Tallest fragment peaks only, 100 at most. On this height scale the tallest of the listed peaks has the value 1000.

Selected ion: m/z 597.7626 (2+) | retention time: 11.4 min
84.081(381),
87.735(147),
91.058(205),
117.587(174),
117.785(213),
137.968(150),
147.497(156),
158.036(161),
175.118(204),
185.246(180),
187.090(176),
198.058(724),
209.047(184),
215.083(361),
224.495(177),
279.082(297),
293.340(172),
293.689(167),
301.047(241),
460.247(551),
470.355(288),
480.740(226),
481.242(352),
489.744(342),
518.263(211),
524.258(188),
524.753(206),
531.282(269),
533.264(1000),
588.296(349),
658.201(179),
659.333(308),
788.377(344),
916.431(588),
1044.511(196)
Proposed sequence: M[Oxidation]MQEQAPTSR
Confidence in the match: 0.65
Close rivals: MM[Oxidation]QEQAPTSR [0.35]
The fragments leave the site open.
Species: Nitrospira moscoviensis
Peak identities (top candidate): [(916.431, "y8"), (460.247, "y4"), (215.083, "b2-CH4SO"), (788.377, "y7"), (659.333, "y6"), (279.082, "b2"), (531.282, "y5"), (175.118, "y1"), (524.258, "y9²⁺")]

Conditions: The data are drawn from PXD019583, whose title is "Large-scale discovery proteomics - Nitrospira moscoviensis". Biological source: Nitrospira moscoviensis. Sample conditions: run type: fraction series; strain: M-1; genome: NZ_CP011801.1; material: cells; medium: NOB mineral salts medium with nitrite; setting: membrane bioreactor, steady state; extract: soluble protein fraction, high pH reversed-phase fractionated; fraction: high pH fraction 2. Peptides were produced with trypsin as the protease. The instrument was Q Exactive.